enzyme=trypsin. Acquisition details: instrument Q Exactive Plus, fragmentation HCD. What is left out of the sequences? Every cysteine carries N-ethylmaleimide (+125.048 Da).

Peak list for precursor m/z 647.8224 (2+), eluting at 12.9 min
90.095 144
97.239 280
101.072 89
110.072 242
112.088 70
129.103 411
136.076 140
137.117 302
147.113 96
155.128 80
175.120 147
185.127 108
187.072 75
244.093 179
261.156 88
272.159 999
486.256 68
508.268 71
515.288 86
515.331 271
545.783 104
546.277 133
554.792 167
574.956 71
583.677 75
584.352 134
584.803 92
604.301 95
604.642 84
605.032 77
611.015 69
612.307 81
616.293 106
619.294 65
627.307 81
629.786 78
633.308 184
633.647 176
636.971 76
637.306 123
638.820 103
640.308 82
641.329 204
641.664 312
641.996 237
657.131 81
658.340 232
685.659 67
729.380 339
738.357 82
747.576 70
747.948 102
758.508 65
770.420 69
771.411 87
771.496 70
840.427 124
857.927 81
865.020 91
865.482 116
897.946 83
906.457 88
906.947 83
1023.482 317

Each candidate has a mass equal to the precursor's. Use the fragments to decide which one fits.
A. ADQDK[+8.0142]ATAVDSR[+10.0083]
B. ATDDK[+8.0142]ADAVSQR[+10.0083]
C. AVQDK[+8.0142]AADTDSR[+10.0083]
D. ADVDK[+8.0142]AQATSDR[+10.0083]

A, peptide ADQDK[+8.0142]ATAVDSR[+10.0083]. Looking at matched b and y ions, we get 12 for A, 2 for B, 4 for C and 4 for D.

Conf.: confident
Annotation:
101.072 → Imm-Q
185.127 → y1
187.072 → b2
272.159 → y2
486.256 → y4
545.783 → y10-H2O 2+
546.277 → y10-NH3 2+
554.792 → y10 2+
612.307 → y11 2+
619.294 → b6-H2O
637.306 → b6
638.820 → precursor-H2O 2+
658.340 → y6
729.380 → y7
738.357 → b7
865.482 → y8
1023.482 → b10